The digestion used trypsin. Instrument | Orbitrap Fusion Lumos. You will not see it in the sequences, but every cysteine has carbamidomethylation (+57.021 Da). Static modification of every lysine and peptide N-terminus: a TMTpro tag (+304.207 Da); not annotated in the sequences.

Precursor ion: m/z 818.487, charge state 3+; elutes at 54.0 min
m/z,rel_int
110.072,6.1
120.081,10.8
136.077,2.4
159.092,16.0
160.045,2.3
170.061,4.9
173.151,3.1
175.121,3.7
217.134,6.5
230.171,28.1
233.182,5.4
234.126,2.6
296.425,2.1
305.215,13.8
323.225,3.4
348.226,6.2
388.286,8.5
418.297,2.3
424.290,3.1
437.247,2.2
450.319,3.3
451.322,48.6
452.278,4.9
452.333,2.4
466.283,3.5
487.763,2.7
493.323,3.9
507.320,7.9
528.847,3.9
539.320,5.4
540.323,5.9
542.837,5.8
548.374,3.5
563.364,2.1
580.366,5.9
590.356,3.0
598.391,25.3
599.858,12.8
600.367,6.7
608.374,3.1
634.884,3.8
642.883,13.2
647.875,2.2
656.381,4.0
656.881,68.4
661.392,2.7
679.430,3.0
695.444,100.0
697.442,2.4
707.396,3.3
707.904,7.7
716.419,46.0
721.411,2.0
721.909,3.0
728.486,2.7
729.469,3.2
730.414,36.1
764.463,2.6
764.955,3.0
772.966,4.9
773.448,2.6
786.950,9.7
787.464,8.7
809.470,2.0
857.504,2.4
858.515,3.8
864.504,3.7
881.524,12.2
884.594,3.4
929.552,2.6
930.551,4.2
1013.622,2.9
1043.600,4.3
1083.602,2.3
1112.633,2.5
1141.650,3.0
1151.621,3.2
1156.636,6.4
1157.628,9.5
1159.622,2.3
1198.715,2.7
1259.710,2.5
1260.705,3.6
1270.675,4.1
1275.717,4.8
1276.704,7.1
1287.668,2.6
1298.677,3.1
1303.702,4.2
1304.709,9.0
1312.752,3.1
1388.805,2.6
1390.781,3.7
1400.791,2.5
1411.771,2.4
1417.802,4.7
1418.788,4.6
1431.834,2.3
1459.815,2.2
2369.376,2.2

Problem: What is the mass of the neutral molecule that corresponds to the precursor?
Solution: Neutral mass: 2452.439 Da; formula: (m/z − 1.00728) × 3.

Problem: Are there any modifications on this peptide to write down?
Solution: No reportable modification.

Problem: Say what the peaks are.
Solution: y1 451.322; y2 598.391; y3 695.444; y3^2 348.226; y4 881.524; b1 452.278; b2 884.594; b3 1013.622; b3^2 507.320; b4^2 542.837; b5 1198.715; b5^2 599.858; b6 1312.752; b6^2 656.881; b7 1459.815; b7^2 730.414; b8^2 786.950; y4-17 864.504; b6-18^2 647.875; b7-18^2 721.411; b7-17^2 721.909; a1 424.290; a7 1431.834; F immonium 120.081; W immonium 159.092; tag ion 305.215

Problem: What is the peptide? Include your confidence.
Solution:
1. FKEANNFLWPFK (90%)

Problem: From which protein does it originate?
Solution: Large ribosomal subunit protein uL30 (Rpl7, P14148), residues 223 to 234.

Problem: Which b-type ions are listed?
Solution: b1, b2, b3, b4, b5, b6, b7 and b8.

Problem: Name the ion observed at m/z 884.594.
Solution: The ion observed at m/z 884.594 is b2. It represents the first 2 residues (FK), charge 1+.

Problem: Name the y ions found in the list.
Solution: y1, y2, y3 and y4.